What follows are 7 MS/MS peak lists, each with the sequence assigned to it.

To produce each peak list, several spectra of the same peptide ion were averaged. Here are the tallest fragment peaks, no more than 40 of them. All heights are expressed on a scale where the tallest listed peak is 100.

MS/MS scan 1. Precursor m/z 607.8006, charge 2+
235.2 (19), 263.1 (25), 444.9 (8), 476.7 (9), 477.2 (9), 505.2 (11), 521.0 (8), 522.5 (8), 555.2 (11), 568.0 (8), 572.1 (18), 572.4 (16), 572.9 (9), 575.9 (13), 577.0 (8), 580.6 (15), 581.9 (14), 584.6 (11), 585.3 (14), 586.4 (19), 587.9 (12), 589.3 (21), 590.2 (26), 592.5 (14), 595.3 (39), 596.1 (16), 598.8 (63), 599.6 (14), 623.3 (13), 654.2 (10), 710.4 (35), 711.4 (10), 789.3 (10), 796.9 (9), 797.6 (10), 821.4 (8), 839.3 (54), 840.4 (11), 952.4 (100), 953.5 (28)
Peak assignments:
y5	623.3
y6	710.4
y7	839.3
y8	952.4
y8^2+	476.7
b2	263.1
b4	505.2
a2	235.2
a4	477.2
precursor-H2O^2+	598.8
y6 13C	711.4
y7 13C	840.4
y8 13C	953.5
Candidate sequences: {"VYIESPESYK": "fairly confident"}
PTMs: none
Backbone bonds with an ion: 4 of 9
Order not fixed by the main ion series: V1-Y2, P6-K10

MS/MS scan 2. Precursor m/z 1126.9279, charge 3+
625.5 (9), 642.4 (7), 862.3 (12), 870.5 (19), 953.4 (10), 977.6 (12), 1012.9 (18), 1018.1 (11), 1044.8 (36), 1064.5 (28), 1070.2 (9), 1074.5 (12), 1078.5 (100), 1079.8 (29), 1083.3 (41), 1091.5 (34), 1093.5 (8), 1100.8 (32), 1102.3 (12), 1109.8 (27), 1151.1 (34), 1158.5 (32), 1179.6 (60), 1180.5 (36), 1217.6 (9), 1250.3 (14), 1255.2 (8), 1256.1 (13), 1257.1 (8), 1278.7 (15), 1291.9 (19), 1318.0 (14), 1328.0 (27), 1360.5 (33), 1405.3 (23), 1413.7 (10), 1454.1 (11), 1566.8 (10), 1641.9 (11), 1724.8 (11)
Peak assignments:
y11	1078.5
y12	1179.6
y13	1278.7
y16	1566.8
y18	1724.8
y21^2+	1012.9
y23^2+	1109.8
y24^2+	1158.5
y26^2+	1255.2
y28^2+	1360.5
y33^3+	1093.5
b8	870.5
b10	1064.5
b22^2+	1100.8
b23^2+	1151.1
b25^2+	1256.1
b26^2+	1291.9
y25-H2O^2+	1217.6
b6-H2O	642.4
b22-H2O^2+	1091.5
b27-H2O^2+	1318.0
y12 13C	1180.5
Candidate sequences: {"TFPSNLPLGHPPPPSDSANSSVTPIAAPLVVNGK": "fairly confident"}
PTMs: none
Backbone bonds with an ion: 13 of 33
Order not fixed by the main ion series: F2-L6, P7-L8, G9-H10, P14-D16, S17-A18, N19-S21, P24-I25, A27-K34

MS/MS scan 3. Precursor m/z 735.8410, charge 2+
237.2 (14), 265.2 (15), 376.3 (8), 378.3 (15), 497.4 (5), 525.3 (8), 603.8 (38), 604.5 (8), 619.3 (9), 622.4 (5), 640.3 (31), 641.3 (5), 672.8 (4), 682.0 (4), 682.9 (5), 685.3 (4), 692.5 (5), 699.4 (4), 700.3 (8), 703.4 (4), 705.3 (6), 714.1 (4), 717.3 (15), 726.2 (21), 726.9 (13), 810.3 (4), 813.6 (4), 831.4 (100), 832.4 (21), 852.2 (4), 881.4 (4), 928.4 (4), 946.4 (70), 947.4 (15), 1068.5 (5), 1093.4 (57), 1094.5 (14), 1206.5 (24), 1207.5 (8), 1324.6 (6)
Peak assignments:
y5	619.3
y7	831.4
y8	946.4
y9	1093.4
y10	1206.5
y10^2+	603.8
y11^2+	685.3
b2	265.2
b3	378.3
b4	525.3
b5	640.3
b9	1068.5
b11	1324.6
y6-NH3	717.3
y8-H2O	928.4
b5-H2O	622.4
a2	237.2
a4	497.4
precursor-H2O^2+	726.9
b5 13C	641.3
y7 13C	832.4
y8 13C	947.4
y9 13C	1094.5
y10 13C	1207.5
Candidate sequences: {"TYLFDPDSEQQK": "confident"}
PTMs: none
Backbone bonds with an ion: 8 of 11
Order not fixed by the main ion series: P6-D7, S8-E9

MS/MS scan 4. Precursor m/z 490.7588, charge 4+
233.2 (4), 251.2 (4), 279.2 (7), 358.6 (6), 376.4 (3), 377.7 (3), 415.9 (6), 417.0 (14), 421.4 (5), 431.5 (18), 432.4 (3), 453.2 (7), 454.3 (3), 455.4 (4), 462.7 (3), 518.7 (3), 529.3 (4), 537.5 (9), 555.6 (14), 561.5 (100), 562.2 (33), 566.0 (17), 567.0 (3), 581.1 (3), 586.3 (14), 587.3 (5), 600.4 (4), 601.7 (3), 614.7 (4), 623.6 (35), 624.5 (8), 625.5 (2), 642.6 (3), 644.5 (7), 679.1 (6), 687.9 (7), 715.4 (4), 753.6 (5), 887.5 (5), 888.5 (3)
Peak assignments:
y7^2+	431.5
y9^2+	537.5
y10^2+	566.0
y11^2+	623.6
y12^2+	687.9
y15^3+	561.5
b2	279.2
b3	376.4
b5	586.3
b6	715.4
b8	887.5
b12^2+	644.5
y15-H2O^3+	555.6
a2	251.2
b5 13C	587.3
b8 13C	888.5
Candidate sequences: {"YDPPLEDGLVSTDRVRK": "fairly confident"}
PTMs: none
Backbone bonds with an ion: 8 of 16
Order not fixed by the main ion series: Y1-D2, P4-L5, L9-V10, S11-T12, D13-K17

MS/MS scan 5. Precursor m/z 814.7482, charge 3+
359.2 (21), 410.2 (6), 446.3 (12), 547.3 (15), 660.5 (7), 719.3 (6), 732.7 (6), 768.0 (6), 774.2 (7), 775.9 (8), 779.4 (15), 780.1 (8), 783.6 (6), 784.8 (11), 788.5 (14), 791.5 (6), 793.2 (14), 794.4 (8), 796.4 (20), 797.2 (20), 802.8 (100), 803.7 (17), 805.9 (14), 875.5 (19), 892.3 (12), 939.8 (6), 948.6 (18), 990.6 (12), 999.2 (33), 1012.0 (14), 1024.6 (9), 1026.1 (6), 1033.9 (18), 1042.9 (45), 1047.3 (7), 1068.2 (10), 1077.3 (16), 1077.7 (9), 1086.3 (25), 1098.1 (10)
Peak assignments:
y3	359.2
y4	446.3
y5	547.3
y6	660.5
y7	788.5
y8	875.5
y18^2+	1012.0
y19^2+	1047.3
b14^2+	784.8
b16^2+	892.3
b17^2+	948.6
b18^2+	999.2
b19^2+	1042.9
b20^2+	1086.3
b20-H2O^2+	1077.3
Candidate sequences: {"TFTAPQKPGYFESISQITSSPR": "fairly confident"}
PTMs: none
Backbone bonds with an ion: 9 of 21
Order not fixed by the main ion series: T1-T3, P5-I14, P21-R22

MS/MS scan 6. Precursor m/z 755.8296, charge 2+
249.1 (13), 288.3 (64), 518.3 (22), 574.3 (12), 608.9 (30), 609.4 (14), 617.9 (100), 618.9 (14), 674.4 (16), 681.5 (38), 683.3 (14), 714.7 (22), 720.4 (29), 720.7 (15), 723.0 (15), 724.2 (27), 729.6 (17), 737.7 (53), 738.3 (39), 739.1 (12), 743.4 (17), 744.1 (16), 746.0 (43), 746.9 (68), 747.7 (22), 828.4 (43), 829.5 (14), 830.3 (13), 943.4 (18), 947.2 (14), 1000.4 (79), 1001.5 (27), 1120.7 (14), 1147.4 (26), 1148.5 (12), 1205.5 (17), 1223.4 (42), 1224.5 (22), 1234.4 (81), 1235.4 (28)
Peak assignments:
y2	288.3
y4	518.3
y5	681.5
y6	828.4
y7	943.4
y8	1000.4
y9	1147.4
y9^2+	574.3
y10	1234.4
y10^2+	617.9
y11^2+	674.4
b6	683.3
b10	1223.4
y10-H2O^2+	608.9
b10-H2O	1205.5
a2	249.1
precursor-H2O^2+	746.9
y6 13C	829.5
y8 13C	1001.5
y9 13C	1148.5
b10 13C	1224.5
y10 13C	1235.4
Candidate sequences: {"YLSM(+15.99)GDFYDDIR": "confident"}
PTMs: oxidation on M4
Backbone bonds with an ion: 9 of 11
Order not fixed by the main ion series: I11-R12

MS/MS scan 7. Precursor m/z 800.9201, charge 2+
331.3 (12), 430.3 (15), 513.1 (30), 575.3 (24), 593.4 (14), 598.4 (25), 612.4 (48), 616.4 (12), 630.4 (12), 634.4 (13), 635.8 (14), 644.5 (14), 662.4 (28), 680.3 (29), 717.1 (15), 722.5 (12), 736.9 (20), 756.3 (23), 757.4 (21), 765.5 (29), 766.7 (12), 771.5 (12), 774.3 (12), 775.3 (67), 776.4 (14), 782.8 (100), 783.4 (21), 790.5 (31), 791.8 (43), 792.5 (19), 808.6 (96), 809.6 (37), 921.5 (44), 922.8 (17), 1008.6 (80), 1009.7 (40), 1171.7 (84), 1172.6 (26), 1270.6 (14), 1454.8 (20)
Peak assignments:
y6	598.4
y8	808.6
y9	921.5
y10	1008.6
y11	1171.7
y12^2+	635.8
b4	331.3
b5	430.3
b6	593.4
b7	680.3
b15	1454.8
b6-H2O	575.3
b7-H2O	662.4
precursor-H2O^2+	791.8
y8 13C	809.6
y10 13C	1009.7
y11 13C	1172.6
Candidate sequences: {"TGGDVYSIPLGGSLHK": "fairly confident"}
PTMs: none
Backbone bonds with an ion: 7 of 15
Order not fixed by the main ion series: T1-D4, P9-L10, G11-H15

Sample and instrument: Taxonomy: Schizosaccharomyces pombe. The technique used to fragment the peptides was CID. Expect fragment mass errors of up to 0.5 m/z.